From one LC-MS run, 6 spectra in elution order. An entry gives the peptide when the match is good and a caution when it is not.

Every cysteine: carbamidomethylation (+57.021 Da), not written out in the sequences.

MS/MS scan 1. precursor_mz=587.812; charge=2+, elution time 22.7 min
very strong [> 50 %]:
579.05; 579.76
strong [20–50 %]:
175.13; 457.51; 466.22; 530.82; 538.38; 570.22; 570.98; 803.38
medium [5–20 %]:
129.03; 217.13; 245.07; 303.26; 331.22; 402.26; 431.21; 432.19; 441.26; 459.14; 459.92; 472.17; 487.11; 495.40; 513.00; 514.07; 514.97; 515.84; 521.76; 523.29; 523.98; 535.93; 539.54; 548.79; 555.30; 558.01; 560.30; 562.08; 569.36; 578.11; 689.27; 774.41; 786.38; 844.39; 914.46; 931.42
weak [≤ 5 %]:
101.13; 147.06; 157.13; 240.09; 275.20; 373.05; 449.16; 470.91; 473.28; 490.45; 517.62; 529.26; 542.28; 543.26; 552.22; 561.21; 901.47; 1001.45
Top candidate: QESGKSALAQR [low, 50%]; else something else [low, 50%]
Fragment matches: 175.13 y1, 303.26 y2, 487.11 y4, 459.14 y9++, 523.98 y10++, 402.26 b4, 157.13 y1-H2O, 514.97 y10-H2O++, 240.09 b2-H2O, 101.13 a1, 579.05 parent-H2O++, 579.76 parent-NH3++

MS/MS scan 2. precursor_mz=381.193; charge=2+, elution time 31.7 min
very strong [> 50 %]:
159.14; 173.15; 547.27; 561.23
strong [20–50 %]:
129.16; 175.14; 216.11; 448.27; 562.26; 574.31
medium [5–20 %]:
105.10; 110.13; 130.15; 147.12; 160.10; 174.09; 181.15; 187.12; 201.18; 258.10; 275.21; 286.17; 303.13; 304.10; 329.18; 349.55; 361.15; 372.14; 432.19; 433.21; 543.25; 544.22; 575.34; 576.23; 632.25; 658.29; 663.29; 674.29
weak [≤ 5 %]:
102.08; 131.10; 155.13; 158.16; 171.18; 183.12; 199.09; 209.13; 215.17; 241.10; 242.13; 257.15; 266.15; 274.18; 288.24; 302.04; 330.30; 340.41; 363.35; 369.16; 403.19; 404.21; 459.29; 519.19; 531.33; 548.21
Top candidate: EAESAVR [moderate, 80%]; else something else [very low, 20%]
Fragment matches: 175.14 y1, 274.18 y2, 432.19 y4, 561.23 y5, 632.25 y6, 201.18 b2, 158.16 y1-NH3, 257.15 y2-NH3, 543.25 y5-H2O, 183.12 b2-H2O, 102.08 a1, 173.15 a2, 302.04 a3, 433.21 y4 13C, 562.26 y5 13C

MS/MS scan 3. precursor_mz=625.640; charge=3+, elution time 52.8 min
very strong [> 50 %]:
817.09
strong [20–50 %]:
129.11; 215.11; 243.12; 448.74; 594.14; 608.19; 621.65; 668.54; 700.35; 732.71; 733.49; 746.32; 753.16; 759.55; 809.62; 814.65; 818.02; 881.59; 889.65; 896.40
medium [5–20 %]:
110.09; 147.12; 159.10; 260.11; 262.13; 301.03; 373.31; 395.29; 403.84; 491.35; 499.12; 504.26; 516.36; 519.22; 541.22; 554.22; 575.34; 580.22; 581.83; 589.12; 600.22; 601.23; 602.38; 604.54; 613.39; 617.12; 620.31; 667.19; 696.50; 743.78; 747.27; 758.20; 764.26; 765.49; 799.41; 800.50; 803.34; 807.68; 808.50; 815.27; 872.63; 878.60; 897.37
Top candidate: LEDGQENGKTEVAIESR [high, 95%]
Backbone bonds with an ion: 10 of 16
Fragment matches: 262.13 y2, 504.26 y4, 575.34 y5, 803.34 y7, 602.38 y11++, 667.19 y12++, 759.55 y14++, 817.09 y15++, 881.59 y16++, 243.12 b2, 601.23 b11++, 807.68 b15++, 215.11 a2

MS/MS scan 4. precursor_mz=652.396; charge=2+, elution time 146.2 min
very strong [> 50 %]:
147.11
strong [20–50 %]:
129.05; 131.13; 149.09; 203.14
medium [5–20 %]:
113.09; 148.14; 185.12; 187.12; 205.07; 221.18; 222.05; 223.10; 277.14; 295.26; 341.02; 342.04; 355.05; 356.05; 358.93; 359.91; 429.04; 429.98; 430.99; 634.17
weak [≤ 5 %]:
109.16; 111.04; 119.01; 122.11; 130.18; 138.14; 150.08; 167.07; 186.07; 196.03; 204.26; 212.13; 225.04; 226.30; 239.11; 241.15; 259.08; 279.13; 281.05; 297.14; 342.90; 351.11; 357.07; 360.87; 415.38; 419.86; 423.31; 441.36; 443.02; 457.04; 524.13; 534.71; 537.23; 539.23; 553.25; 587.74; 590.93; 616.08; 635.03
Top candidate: no confident match

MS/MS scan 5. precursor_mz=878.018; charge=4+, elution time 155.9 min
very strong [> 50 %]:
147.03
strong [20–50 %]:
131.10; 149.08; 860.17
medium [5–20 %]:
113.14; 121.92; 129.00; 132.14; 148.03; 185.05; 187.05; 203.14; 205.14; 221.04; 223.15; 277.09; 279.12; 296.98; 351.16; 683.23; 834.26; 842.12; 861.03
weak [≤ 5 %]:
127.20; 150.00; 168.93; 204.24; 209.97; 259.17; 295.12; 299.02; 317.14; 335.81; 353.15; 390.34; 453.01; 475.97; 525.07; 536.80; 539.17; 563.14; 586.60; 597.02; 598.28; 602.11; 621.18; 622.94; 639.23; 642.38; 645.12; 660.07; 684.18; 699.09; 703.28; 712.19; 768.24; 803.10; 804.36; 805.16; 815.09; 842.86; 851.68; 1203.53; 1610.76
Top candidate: no confident match

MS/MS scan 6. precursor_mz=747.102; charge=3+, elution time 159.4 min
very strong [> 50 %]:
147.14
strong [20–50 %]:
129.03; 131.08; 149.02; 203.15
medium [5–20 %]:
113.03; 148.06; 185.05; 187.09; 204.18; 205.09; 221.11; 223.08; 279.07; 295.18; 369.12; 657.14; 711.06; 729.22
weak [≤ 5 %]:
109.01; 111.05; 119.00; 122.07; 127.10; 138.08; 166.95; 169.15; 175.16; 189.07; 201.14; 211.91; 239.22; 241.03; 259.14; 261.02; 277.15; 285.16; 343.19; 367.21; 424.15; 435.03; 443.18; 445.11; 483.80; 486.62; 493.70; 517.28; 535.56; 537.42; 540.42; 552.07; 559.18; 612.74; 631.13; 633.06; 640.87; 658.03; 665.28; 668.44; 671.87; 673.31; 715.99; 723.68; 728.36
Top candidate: no peptide assigned

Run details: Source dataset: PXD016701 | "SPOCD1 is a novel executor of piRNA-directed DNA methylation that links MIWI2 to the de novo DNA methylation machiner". The analysed material came from Mus musculus. The study asks how the piRNA-guided protein MIWI2 directs de novo DNA methylation of young transposable elements in male foetal germ cells. Anti-HA affinity purifications from foetal testes of mice carrying HA-tagged SPOCD1 were compared with the same purification from wild-type testes to find SPOCD1-associated proteins, with lysates treated with benzonase. The sample: material: foetal testis; time: embryonic day 16.5; genotype: Spocd1 HA-tagged (Spocd1HA/+); treatment: benzonase; extract: anti-HA immunoprecipitation. Proteins were proteolysed with trypsin. Fragmentation was carried out by HCD, with Orbitrap Fusion Lumos as the instrument. Low-resolution MS/MS; allow 0.5 m/z on fragment masses.